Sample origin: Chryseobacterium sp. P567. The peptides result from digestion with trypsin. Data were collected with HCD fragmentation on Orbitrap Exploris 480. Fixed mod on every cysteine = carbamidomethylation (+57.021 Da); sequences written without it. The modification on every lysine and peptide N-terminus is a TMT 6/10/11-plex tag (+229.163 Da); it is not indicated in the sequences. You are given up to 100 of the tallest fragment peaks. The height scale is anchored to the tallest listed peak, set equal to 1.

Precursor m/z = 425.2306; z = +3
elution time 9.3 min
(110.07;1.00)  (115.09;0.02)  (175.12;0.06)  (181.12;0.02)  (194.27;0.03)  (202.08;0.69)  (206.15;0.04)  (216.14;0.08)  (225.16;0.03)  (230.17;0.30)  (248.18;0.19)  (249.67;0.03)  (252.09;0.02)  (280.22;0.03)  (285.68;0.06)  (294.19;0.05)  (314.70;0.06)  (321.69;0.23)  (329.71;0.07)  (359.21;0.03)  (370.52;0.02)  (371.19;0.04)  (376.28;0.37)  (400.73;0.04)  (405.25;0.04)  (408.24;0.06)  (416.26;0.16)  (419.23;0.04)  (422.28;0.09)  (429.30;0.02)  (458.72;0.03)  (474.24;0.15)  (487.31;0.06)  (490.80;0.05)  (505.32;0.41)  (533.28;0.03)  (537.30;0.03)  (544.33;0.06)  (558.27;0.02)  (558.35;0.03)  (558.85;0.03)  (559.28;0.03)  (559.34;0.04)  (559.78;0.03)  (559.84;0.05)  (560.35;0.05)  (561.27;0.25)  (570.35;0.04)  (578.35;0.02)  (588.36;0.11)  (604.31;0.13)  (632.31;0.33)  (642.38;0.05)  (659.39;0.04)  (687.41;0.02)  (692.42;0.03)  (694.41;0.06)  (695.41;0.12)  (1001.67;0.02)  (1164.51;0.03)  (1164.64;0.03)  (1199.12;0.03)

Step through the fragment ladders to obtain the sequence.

A neutral mass of 1272.670 Da follows from the precursor at m/z 425.2306 with charge 3+.

Start at 19.018 (water plus a proton) and follow the y series from the C-terminus:
y1 376.28: +357.26 = K(+229.16)
y2 505.32: +129.04 = E
y3 642.38: +137.06 = H
Step from the final y ion to the whole peptide (MH+): 631.30 = a gap (residues unknown)

Stepping through the b ions from the N-terminus, beginning from a proton (1.007):
b1 359.21: +358.20 = E with the terminal +229.16
b2 474.24: +115.03 = D
b3 561.27: +87.03 = S
b4 632.31: +71.04 = A
Going from the last b ion to the whole peptide (MH+ minus water): 623.36 = a gap (residues unknown)

The matched peptide is EDSAHEK, calculated mass 1272.672 Da.

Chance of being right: 98%
Peak labels:
- immonium H, 110.07
- tag ion, 230.17
- y3++, 321.69
- b1+, 359.21
- y1+, 376.28
- y5++, 400.73
- parent-H2O+++, 419.23
- b2+, 474.24
- y2-H2O+, 487.31
- y2+, 505.32
- a3+, 533.28
- b3+, 561.27
- a4+, 604.31
- b4+, 632.31
- y3+, 642.38